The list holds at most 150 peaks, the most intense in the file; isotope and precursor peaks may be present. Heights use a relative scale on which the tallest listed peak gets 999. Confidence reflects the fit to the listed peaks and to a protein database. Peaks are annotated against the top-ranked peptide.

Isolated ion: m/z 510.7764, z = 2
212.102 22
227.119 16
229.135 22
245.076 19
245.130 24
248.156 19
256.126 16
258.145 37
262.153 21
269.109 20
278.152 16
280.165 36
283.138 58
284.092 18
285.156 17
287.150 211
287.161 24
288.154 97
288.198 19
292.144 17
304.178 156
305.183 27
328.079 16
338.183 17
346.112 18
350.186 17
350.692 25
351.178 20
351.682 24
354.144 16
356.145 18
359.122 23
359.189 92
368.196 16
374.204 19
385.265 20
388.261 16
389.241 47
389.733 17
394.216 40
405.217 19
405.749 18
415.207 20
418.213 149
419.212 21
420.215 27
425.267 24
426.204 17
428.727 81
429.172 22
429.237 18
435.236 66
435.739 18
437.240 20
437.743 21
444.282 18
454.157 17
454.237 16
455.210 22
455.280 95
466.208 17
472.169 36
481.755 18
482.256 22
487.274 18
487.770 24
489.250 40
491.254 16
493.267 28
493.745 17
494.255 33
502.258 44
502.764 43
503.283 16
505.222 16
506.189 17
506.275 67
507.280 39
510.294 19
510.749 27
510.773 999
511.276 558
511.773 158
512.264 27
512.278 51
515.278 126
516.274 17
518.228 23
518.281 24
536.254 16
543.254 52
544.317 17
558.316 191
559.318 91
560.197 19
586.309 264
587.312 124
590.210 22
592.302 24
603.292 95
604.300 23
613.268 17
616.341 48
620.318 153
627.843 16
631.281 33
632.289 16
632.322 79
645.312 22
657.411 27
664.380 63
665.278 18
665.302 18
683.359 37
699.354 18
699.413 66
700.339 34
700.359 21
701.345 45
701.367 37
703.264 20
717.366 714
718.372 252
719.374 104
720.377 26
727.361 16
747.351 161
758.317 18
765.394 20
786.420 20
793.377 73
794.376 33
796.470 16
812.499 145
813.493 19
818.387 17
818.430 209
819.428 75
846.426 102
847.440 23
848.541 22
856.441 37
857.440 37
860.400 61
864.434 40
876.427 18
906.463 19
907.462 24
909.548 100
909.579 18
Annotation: [(338.183, "y_2 +YR"), (435.236, "y_3 +P"), (506.275, "y_4 +A"), (620.318, "y_5 +N"), (717.366, "y_6 +P"), (359.189, "y_6^2"), (437.240, "y_7^2 +R"), (304.178, "b_2 +FR"), (515.278, "b_4 +PN"), (258.145, "b_4^2"), (586.309, "b_5 +A"), (683.359, "b_6 +P"), (846.426, "b_7 +Y"), (418.213, "y_3-NH3"), (489.250, "y_4-NH3"), (245.130, "y_4-NH3^2"), (603.292, "y_5-NH3"), (700.339, "y_6-NH3"), (856.441, "y_7-NH3"), (428.727, "y_7-NH3^2"), (287.150, "b_2-NH3"), (415.207, "b_7-NH3^2"), (558.316, "a_5"), (818.430, "a_7"), (502.258, "precursor-NH3^2"), (510.773, "precursor^2"), (212.102, "internal PN"), (288.154, "b_2-NH3+i"), (305.183, "b_2+i"), (419.212, "y_3-NH3+i"), (437.743, "y_7^2+i"), (502.764, "precursor-NH3^2+i"), (507.280, "y_4+i"), (511.276, "precursor^2+i"), (511.773, "precursor^2+2i"), (512.278, "precursor^2+3i"), (559.318, "a_5+i"), (587.312, "b_5+i"), (604.300, "y_5-NH3+i"), (718.372, "y_6+i"), (719.374, "y_6+2i"), (720.377, "y_6+3i"), (819.428, "a_7+i"), (857.440, "y_7-NH3+i")]
Proposed peptide: FRPNAPYR (99%)
Modifications: none
Elemental formula: C47H69N15O11
Calculated mass: 1019.5301 Da
Precursor error: +8.0 ppm
Explained intensity: 66%
Cleavages seen: 7 of 7
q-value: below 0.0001
Species: Homo sapiens
Measured neutral mass: 1019.538 Da
Order not shown by the fragments: none

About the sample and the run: Taxonomy: Homo sapiens. The sample: material: cerebral cortex; clinical group: Alzheimer disease; extract: sarkosyl-insoluble fraction. The peptides result from digestion with trypsin. These spectra were measured on timsTOF Pro.